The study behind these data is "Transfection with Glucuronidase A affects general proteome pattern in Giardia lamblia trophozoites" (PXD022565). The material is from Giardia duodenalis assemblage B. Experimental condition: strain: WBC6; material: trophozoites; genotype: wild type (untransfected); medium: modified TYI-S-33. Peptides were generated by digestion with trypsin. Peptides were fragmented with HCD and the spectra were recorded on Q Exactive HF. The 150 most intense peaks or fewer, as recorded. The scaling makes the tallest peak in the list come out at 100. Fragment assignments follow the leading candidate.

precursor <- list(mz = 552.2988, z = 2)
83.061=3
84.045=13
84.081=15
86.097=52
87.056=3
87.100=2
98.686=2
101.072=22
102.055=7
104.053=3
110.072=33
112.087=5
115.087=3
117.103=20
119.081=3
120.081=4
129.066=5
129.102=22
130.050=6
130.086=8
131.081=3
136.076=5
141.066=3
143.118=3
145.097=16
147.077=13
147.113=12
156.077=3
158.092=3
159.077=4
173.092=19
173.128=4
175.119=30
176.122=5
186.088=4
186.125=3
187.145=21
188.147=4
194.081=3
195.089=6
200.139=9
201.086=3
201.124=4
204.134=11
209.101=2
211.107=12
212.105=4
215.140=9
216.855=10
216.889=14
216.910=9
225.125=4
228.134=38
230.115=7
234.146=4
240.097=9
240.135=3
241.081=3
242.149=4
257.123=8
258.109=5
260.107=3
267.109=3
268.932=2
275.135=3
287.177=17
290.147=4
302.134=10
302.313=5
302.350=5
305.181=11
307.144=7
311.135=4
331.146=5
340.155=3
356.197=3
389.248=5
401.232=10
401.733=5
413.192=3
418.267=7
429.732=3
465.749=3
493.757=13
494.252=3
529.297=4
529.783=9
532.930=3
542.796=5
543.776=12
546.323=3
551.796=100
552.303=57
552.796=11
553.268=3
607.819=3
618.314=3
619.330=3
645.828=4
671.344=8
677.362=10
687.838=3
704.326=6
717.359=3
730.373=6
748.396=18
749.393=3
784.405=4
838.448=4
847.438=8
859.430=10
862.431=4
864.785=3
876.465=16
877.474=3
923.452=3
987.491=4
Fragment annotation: 147.11 = y(1) +K | 204.13 = y(2) +G | 305.18 = y(3) +T | 418.27 = y(4) +L | 546.32 = y(5) +Q | 677.36 = y(6) +M | 748.40 = y(7) +A | 876.47 = y(8) +Q | 228.13 = b(2) +VQ | 356.20 = b(3) +Q | 129.10 = y(1)-H2O | 130.09 = y(1)-NH3 | 186.13 = y(2)-H2O | 287.18 = y(3)-H2O | 401.23 = y(4)-NH3 | 529.30 = y(5)-NH3 | 859.43 = y(8)-NH3 | 429.73 = y(8)-H2O++ | 987.49 = y(9)-NH3 | 493.76 = y(9)-H2O++ | 494.25 = y(9)-NH3++ | 211.11 = b(2)-NH3 | 200.14 = a(2) | 543.78 = parent-NH3++ | 331.15 = int QAM | 84.05 = Imm-Q-NH3 | 84.08 = Imm-K-NH3 | 86.10 = Imm-L/I | 101.07 = Imm-Q | 104.05 = Imm-M | 87.10 = Imm-L/I iso1 | 749.39 = y(7) iso1 | 877.47 = y(8) iso1
Plausible peptides:
1. VQQAMQLTGK, high, 99%
Mods: none
Calculated monoisotopic mass: 1102.5805 Da
Share of listed intensity explained: 36%
Bond coverage: 8 of 9
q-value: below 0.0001
Protein: Pyruvate kinase (QR46_0195, A0A132P076)
Residues whose order the peaks leave open: V1-Q2